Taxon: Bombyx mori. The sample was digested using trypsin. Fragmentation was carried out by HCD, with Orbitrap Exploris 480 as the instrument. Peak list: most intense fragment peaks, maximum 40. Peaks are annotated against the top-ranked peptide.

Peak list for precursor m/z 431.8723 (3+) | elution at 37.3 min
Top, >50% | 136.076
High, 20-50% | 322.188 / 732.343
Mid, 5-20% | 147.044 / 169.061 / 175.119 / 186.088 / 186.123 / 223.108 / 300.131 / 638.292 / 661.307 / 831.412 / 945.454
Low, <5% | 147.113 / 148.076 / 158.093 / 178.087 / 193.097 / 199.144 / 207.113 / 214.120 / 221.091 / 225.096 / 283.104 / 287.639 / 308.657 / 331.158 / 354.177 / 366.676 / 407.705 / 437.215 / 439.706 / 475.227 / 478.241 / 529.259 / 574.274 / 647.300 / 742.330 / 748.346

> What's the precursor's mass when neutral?
With 1.00728 as the proton mass, (m/z − 1.00728) × 3 = 1292.595 Da.

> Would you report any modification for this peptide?
Modifications to report: none.

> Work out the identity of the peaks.
175.12,y1+ +R
322.19,y2+ +F
437.22,y3+ +D
574.27,y4+ +H
287.64,y4++
661.31,y5+ +S
331.16,y5++
732.34,y6+ +A
366.68,y6++
831.41,y7+ +V
945.45,y8+ +N
221.09,b2+ +YG
158.09,y1-NH3+
193.10,a2+
647.30,p++
186.09,int. GQ
186.12,int. NV-CO
214.12,int. NV
225.10,int. SH
300.13,int. GQN
136.08,imm(Y)

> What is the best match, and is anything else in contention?
YGQNVASHDFR - almost certain

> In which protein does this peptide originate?
Egg-specific protein (693022, Q17219), residues 454 to 464.

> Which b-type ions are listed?
b2.